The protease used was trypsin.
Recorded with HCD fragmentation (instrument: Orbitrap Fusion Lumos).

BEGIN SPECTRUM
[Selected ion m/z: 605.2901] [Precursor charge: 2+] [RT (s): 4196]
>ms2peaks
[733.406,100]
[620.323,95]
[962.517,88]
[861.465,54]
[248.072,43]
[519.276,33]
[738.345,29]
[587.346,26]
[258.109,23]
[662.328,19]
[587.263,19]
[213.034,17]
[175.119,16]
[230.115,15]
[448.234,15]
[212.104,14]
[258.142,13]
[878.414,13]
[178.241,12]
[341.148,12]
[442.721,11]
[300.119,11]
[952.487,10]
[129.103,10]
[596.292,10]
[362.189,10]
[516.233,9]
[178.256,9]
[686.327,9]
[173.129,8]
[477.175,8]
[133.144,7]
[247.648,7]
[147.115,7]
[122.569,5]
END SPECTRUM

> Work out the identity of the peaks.
175.12 -> y1, 212.10 -> int(TQ-H2O), 230.12 -> int(TQ), 248.07 -> b2, 448.23 -> y3, 477.18 -> b4, 519.28 -> y4, 596.29 -> precursor-H2O++, 620.32 -> y5, 733.41 -> y6, 861.47 -> y7, 962.52 -> y8

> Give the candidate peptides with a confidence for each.
SC(cam)TQLTAC(cam)LR
Confidence: near certain
Also possible: none close

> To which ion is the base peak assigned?
The peak at m/z 733.406 is the ion y6, which here means the last 6 residues (LTACLR), charge 1+.

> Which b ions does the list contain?
b2 and b4.

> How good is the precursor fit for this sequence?
Calculation gives m/z 605.2894, hence an error of +1.2 ppm.

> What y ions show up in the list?
y1, y3, y4, y5, y6, y7 and y8.